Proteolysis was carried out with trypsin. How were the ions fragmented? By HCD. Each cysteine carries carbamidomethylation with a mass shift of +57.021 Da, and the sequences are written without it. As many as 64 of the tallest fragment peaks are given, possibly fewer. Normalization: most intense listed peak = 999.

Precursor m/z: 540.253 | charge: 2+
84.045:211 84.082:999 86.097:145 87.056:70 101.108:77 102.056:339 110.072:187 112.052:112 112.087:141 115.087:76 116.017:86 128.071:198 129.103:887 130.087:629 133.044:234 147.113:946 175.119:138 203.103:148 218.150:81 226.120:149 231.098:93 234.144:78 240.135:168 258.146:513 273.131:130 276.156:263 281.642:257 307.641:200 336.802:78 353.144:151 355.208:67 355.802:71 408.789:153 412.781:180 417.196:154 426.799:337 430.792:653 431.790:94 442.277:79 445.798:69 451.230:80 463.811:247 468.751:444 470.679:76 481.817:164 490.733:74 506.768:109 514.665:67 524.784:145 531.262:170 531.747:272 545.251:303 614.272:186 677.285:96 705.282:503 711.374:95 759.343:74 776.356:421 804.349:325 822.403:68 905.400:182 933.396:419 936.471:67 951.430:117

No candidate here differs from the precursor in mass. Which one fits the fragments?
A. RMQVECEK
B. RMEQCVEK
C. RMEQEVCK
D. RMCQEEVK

RMEQCVEK, candidate B. Series b and y, matched ions: 5 for A, 9 for B, 5 for C and 4 for D.

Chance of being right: 99%
Peak identities:
84.045 → imm E-H2O
84.082 → imm K-NH3
101.108 → imm K
102.056 → imm E
112.087 → imm R-NH3
129.103 → y1-H2O
130.087 → y1-NH3
133.044 → imm C(cam)
147.113 → y1
258.146 → y2-H2O
273.131 → b4^2
276.156 → y2
353.144 → b5^2
417.196 → b3
545.251 → b4
677.285 → a5
705.282 → b5
776.356 → a6
804.349 → b6
905.400 → a7
933.396 → b7